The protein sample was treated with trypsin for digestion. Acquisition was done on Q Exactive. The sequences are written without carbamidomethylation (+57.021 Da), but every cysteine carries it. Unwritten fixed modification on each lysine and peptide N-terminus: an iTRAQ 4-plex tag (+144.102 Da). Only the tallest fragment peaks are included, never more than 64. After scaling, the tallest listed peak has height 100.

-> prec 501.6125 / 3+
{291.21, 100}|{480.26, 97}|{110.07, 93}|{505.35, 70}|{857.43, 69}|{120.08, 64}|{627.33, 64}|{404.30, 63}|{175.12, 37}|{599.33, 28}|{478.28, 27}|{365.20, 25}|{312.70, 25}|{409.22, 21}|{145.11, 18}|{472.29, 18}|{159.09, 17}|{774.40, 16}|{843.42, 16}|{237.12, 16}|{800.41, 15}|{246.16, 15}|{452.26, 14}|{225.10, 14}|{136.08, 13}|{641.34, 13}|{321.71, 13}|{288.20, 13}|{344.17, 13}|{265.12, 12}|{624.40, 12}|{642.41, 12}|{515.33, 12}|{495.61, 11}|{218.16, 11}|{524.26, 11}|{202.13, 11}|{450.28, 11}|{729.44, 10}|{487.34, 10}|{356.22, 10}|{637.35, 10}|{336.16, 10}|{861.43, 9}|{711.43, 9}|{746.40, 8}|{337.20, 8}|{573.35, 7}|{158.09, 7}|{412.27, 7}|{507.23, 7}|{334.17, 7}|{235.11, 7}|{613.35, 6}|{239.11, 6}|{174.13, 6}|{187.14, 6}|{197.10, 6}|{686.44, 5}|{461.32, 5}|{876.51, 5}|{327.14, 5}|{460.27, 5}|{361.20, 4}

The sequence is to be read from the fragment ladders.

Converting the precursor at m/z 501.6125 (3+) to neutral mass gives 1501.816 Da.

Starting from water plus a proton (19.018), the y series reads from the C-terminus:
y1 291.21: +272.19 = K(+144.10)
y2 404.30: +113.09 = L/I
y3 505.35: +101.05 = T
y4 642.41: +137.06 = H
y5 729.44: +87.03 = S
y6 876.51: +147.07 = F
Gap between the last y ion and the whole peptide (MH+): 626.31 = unidentified residues

The b ladder begins at 1.007 (a proton) and is read from the N-terminus:
b1 246.16: +245.15 = T with the terminal +144.10
b2 409.22: +163.06 = Y
b3 480.26: +71.04 = A
b4 627.33: +147.07 = F
b5 774.40: +147.07 = F
b6 861.43: +87.03 = S

So the match is TYAFFSHTIK, and its mass works out to 1501.817 Da. The masses do not tell L from I, so that choice is not read from the ladders.

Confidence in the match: 99%
Interpreted peaks:
- y1, 291.21
- b3, 480.26
- immonium H, 110.07
- y3, 505.35
- immonium F, 120.08
- b4, 627.33
- y2, 404.30
- a4, 599.33
- y4-H2O^2, 312.70
- b2, 409.22
- cleaved tag, 145.11
- b5, 774.40
- b6-H2O, 843.42
- b1, 246.16
- a3, 452.26
- int. SH, 225.10
- immonium Y, 136.08
- y4^2, 321.71
- y4-H2O, 624.40
- y4, 642.41
- prec-H2O^3, 495.61
- a1, 218.16
- y5, 729.44
- y3-H2O, 487.34
- y5-H2O^2, 356.22
- b6, 861.43
- y5-H2O, 711.43
- a5, 746.40
- int. YA, 235.11
- int. HT, 239.11
- int. SH-CO, 197.10
- y6, 876.51